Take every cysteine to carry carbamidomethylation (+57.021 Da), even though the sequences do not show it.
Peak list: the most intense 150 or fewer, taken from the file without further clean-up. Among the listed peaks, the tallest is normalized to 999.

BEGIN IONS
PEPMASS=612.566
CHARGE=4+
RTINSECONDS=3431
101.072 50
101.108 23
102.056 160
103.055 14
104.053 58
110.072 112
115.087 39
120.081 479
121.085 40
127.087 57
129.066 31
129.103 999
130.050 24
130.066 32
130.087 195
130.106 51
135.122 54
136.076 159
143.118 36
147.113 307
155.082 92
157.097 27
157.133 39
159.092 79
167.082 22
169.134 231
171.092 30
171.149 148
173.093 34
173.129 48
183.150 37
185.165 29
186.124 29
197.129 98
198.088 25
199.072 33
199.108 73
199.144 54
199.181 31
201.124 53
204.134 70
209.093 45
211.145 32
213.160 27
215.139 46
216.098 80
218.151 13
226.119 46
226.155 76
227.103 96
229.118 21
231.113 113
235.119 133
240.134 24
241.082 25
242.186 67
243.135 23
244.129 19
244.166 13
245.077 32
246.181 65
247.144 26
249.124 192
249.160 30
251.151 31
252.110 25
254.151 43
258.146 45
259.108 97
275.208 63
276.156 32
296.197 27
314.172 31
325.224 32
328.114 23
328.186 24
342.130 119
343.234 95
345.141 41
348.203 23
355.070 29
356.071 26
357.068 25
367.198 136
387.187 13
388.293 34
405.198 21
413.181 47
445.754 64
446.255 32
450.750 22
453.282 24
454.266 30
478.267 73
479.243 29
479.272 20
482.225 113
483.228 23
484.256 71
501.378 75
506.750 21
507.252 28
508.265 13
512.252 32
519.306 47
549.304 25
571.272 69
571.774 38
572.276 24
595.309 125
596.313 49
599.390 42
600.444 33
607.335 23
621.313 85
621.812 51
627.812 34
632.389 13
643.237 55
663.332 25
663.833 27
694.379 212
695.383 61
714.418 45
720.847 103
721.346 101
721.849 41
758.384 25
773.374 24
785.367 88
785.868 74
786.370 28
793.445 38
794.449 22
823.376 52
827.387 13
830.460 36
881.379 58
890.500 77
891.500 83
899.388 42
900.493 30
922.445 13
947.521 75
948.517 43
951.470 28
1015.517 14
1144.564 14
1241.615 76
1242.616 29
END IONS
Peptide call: [+43.0058]-IKPHLMSQEVPEDWDKQPVK (30%)
Ions assigned:
  101.072 immonium Q
  101.108 immonium K
  102.056 immonium E
  104.053 immonium M
  110.072 immonium H
  129.103 a1
  130.087 y1-NH3
  147.113 y1
  157.097 b1
  159.092 immonium W
  246.181 y2
  251.151 b4-H2O²⁺
  325.224 y3-H2O
  342.130 int. PED
  343.234 y3
  345.141 int. SQE
  348.203 int. PHL
  450.750 y7²⁺
  453.282 y4-H2O
  454.266 y4-NH3
  479.243 int. PHLM
  508.265 y8²⁺
  519.306 b4
  595.309 b10-NH3²⁺
  599.390 y5
  621.313 y10²⁺
  621.812 y10²⁺ iso1
  632.389 b5
  643.237 int. PEDWD
  714.418 y6
  900.493 y7
  1015.517 y8
  1144.564 y9
  1241.615 y10
  1242.616 y10 iso1

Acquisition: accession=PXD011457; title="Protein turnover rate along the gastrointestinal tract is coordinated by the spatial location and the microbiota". The analysed material came from Mus musculus. Experimental condition: fraction: SAX fraction pH 3. Proteins were cut into peptides with trypsin. Fragmentation mode: HCD.